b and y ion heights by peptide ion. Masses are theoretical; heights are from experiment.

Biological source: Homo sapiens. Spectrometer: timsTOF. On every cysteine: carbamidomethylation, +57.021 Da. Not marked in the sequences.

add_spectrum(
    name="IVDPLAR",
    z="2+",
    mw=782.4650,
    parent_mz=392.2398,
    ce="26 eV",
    mz_values=[213.160, 246.156, 328.187, 359.240, 456.293, 571.320, 670.388],
    intensity_values=[10, 14, 16, 7, 100, 25, 41],
    annotation=["b2", "y2", "b3", "y3", "y4", "y5", "y6"]
)

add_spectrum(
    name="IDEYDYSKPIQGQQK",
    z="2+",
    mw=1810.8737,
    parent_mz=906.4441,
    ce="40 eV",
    mz_values=[358.161, 403.230, 460.251, 521.224, 588.310, 636.251, 798.447, 799.314, 886.346, 926.542, 1013.574, 1014.441, 1176.637, 1224.578, 1291.664, 1352.637],
    intensity_values=[59, 34, 72, 47, 67, 100, 31, 22, 17, 37, 17, 29, 16, 16, 27, 23],
    annotation=["b3", "y3", "y4", "b4", "y5", "b5", "y7", "b6", "b7", "y8", "y9", "b8", "y10", "b10", "y11", "b11"]
)

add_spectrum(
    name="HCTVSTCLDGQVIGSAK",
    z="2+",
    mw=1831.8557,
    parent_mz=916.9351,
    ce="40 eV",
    mz_values=[362.203, 475.287, 498.213, 686.293, 759.436, 846.323, 987.547, 1131.456],
    intensity_values=[55, 86, 37, 100, 97, 44, 22, 47],
    annotation=["y4", "y5", "b4", "b6", "y8", "b7", "y10", "b10"]
)

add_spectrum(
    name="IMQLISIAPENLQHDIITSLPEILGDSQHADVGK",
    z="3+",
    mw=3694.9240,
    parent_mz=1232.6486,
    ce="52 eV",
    mz_values=[373.190, 486.274, 599.359, 733.368, 870.512, 1013.465, 1126.549, 1229.156, 1413.717, 1449.236, 1465.728],
    intensity_values=[31, 43, 39, 63, 28, 45, 54, 61, 48, 100, 35],
    annotation=["b3", "b4", "b5", "y14²⁺", "b8", "y10", "y11", "b22²⁺", "y26²⁺", "y27²⁺", "y14"]
)

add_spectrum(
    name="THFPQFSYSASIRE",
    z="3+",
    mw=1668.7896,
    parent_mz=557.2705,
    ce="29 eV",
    mz_values=[386.182, 483.235, 504.278, 575.315, 611.294, 662.347, 845.394],
    intensity_values=[88, 69, 48, 32, 79, 81, 100],
    annotation=["b3", "b4", "y4", "y5", "b5", "y6", "b7"]
)

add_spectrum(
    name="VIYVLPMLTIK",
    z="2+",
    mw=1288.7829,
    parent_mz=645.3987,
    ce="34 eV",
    mz_values=[213.160, 361.245, 376.223, 474.329, 475.292, 588.376, 605.369, 702.422, 815.506, 914.574, 1077.638, 1190.722],
    intensity_values=[36, 61, 41, 33, 79, 31, 22, 80, 100, 58, 41, 26],
    annotation=["b2", "y3", "b3", "y4", "b4", "b5", "y5", "y6", "y7", "y8", "y9", "y10"]
)

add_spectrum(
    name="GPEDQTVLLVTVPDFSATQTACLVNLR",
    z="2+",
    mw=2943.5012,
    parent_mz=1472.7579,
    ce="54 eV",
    mz_values=[527.210, 1052.562, 1252.678, 1349.731, 1464.758],
    intensity_values=[100, 93, 40, 83, 75],
    annotation=["b5", "b10", "b12", "b13", "b14"]
)

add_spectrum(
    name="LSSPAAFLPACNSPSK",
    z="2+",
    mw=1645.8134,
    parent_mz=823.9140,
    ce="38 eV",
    mz_values=[331.198, 456.245, 527.282, 532.273, 674.351, 763.340, 787.435, 860.393, 973.477, 1115.555, 1120.546, 1191.583, 1316.630],
    intensity_values=[48, 47, 66, 40, 100, 82, 45, 73, 28, 30, 30, 26, 15],
    annotation=["y3", "b5", "b6", "y5", "b7", "y7", "b8", "y8", "y9", "b11", "y10", "y11", "b13"]
)

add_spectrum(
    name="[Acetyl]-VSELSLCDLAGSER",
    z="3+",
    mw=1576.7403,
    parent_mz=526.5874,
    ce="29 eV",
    mz_values=[358.161, 391.194, 519.252, 632.336, 671.361],
    intensity_values=[72, 79, 100, 37, 77],
    annotation=["b3", "y3", "y5", "y6", "b6"]
)

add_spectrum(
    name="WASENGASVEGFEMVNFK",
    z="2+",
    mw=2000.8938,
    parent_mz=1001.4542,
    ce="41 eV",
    mz_values=[345.156, 408.224, 474.198, 588.241, 638.333, 716.300, 767.376, 902.400, 1100.508, 1199.577, 1357.646, 1528.710],
    intensity_values=[48, 52, 87, 86, 64, 82, 100, 78, 71, 75, 54, 38],
    annotation=["b3", "y3", "b4", "b5", "y5", "b7", "y6", "b9", "y9", "y10", "y12", "y14"]
)

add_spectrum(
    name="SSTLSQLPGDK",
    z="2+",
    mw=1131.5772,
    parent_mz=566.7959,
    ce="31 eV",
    mz_values=[262.140, 276.119, 319.161, 389.203, 416.214, 476.235, 529.298, 657.357, 717.378, 744.389, 814.430, 857.473, 871.452, 958.520, 986.479],
    intensity_values=[8, 25, 27, 13, 100, 24, 43, 59, 14, 98, 13, 20, 16, 39, 19],
    annotation=["y2", "b3", "y3", "b4", "y4", "b5", "y5", "y6", "b7", "y7", "b8", "y8", "b9", "y9", "b10"]
)

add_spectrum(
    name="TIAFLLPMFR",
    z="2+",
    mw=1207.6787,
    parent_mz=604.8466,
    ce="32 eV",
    mz_values=[215.139, 286.176, 322.187, 433.245, 453.228, 546.329, 550.281, 663.365, 776.449, 923.517, 994.554, 1107.638],
    intensity_values=[11, 21, 13, 20, 22, 14, 41, 57, 58, 36, 100, 16],
    annotation=["b2", "b3", "y2", "b4", "y3", "b5", "y4", "y5", "y6", "y7", "y8", "y9"]
)

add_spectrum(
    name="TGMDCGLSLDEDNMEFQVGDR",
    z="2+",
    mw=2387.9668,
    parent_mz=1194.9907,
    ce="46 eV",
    mz_values=[290.146, 347.167, 405.144, 574.294, 622.196, 721.363, 735.280, 822.312, 850.405, 1294.493, 1454.585, 1539.576],
    intensity_values=[44, 100, 37, 73, 73, 56, 72, 91, 50, 47, 56, 48],
    annotation=["y2", "y3", "b4", "y5", "b6", "y6", "b7", "b8", "y7", "b12", "y12", "b14"]
)

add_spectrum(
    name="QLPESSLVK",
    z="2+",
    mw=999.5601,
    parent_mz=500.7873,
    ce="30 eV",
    mz_values=[242.150, 359.265, 446.297, 468.245, 533.329, 662.372, 759.425, 872.509],
    intensity_values=[26, 8, 11, 27, 31, 25, 100, 12],
    annotation=["b2", "y3", "y4", "b4", "y5", "y6", "y7", "y8"]
)